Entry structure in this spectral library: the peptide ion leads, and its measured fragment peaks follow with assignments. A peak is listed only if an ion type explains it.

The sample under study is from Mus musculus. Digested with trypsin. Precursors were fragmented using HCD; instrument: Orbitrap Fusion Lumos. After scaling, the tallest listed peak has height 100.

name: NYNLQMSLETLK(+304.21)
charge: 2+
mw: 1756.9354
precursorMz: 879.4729
productMz: [136.076, 200.139, 228.134, 242.149, 250.119, 261.088, 278.114, 305.215, 356.191, 374.146, 375.129, 392.156, 451.320, 505.240, 564.404, 616.273, 665.452, 776.486, 794.496, 907.582, 994.610, 1125.651, 1253.712]
h: [39, 9, 13, 11, 49, 18, 97, 60, 16, 9, 18, 57, 100, 22, 43, 11, 55, 12, 41, 21, 53, 24, 12]
annotation: ["immonium Y", "internal-NL-CO", "internal-NL", "internal-LQ", "a2", "b2-NH3", "b2", "cleaved tag", "internal-NLQ", "b3-H2O", "b3-NH3", "b3", "y1", "b4", "y2", "b5-NH3", "y3", "y4-H2O", "y4", "y5", "y6", "y7", "y8"]
Reliability: confident

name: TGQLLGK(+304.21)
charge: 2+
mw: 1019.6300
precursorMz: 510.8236
productMz: [101.071, 159.077, 186.088, 214.155, 242.150, 259.140, 269.125, 287.135, 299.172, 305.215, 372.225, 382.210, 400.219, 451.320, 508.342, 621.427, 734.511]
h: [25, 14, 8, 5, 3, 4, 3, 58, 4, 8, 4, 3, 14, 25, 100, 58, 20]
annotation: ["immonium Q", "b2", "internal-GQ", "internal-QL-CO", "internal-QL", "a3", "b3-H2O", "b3", "internal-GQL", "cleaved tag", "a4", "b4-H2O", "b4", "y1", "y2", "y3", "y4"]
Reliability: confident

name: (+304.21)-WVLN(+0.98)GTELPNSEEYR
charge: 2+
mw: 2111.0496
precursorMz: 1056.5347
productMz: [175.119, 305.214, 338.183, 463.301, 491.293, 557.219, 590.362, 703.446, 818.468, 877.377, 894.392, 1007.481, 1218.663, 1294.588, 1409.617, 1522.696]
h: [21, 13, 16, 17, 45, 8, 30, 11, 16, 11, 21, 17, 10, 100, 12, 21]
annotation: ["y1", "cleaved tag", "y2", "a1", "b1", "internal-PNSEE", "b2", "b3", "b4", "y7-NH3", "y7", "y8", "b8", "y11", "y12", "y13"]
Reliability: confident